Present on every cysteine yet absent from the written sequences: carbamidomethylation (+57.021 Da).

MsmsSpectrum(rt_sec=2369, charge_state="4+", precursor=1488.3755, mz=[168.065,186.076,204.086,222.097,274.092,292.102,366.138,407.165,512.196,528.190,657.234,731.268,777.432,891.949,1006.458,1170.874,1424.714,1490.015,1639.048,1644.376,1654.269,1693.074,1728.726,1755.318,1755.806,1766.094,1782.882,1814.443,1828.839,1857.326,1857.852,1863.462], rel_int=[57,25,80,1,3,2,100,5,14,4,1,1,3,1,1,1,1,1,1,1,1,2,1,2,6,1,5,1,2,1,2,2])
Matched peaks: none
Putative peptide: no peptide assigned
Observed mass: 5949.473 Da

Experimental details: Enzyme used for proteolysis: trypsin. Tandem mass spectra were obtained by HCD.